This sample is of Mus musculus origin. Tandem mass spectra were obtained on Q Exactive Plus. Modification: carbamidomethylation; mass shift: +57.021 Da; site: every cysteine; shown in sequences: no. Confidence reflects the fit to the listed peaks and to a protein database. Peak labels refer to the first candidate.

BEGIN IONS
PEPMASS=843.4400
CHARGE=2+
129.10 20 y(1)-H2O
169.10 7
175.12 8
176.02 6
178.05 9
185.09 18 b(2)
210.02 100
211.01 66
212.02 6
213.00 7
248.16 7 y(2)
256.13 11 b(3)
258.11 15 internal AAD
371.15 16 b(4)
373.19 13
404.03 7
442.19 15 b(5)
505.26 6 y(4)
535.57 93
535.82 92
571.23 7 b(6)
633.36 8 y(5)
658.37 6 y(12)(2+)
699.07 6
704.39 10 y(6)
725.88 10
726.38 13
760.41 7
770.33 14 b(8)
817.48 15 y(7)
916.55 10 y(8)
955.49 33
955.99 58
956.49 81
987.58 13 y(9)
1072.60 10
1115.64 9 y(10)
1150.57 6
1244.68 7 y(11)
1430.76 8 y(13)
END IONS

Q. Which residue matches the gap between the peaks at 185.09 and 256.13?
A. The difference is 71.04, which corresponds to alanine (A), residue mass 71.04.

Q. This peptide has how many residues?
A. Peptide length = 16 residues.

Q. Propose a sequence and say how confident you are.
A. [+42.0106]-AAADAEQAVLAKQETK
Probability correct: 0.99

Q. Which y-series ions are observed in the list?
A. y2, y4, y5, y6, y7, y8, y9, y10, y11, y12 and y13.

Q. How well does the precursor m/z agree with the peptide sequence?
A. The mass error is +1.3 ppm, as the calculated m/z is 843.4389.

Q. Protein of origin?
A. Histone-lysine N-methyltransferase EHMT1 (Ehmt1, Q5DW34), residues 2 to 17.

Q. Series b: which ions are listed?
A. b2, b3, b4, b5, b6 and b8.